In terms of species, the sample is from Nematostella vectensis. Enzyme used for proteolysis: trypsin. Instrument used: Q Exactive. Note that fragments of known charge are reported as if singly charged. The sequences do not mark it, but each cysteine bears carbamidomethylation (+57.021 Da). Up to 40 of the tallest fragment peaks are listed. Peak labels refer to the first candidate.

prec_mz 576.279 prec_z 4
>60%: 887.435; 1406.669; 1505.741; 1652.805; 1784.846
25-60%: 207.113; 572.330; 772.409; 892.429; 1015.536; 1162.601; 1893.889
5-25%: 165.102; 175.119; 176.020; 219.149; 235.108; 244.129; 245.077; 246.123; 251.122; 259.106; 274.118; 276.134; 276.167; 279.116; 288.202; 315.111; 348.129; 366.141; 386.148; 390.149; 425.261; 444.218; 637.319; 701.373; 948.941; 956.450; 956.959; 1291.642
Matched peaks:
- 175.119: y1
- 288.202: y2
- 425.261: y3
- 572.330: y4
- 701.373: y5
- 772.409: y6
- 887.435: y7
- 444.218: y7^2
- 1015.536: y8
- 1162.601: y9
- 1291.642: y10
- 1406.669: y11
- 1505.741: y12
- 1652.805: y13
- 892.429: y14^2
- 956.450: y15^2
- 244.129: b3
- 637.319: y10-H2O^2
- 1893.889: y15-H2O
- 207.113: internal SF-CO
- 235.108: internal SF
- 245.077: internal DE
- 251.122: internal MF-CO
- 276.134: internal FQ
- 279.116: internal MF
- 956.959: y15^2 iso1
Leading candidate: VGSFQMFVDEFKDAEFHLR (prob. 99%)
Chemical formula: C106H152N26O30S; Residues the ladder does not order: V1-S3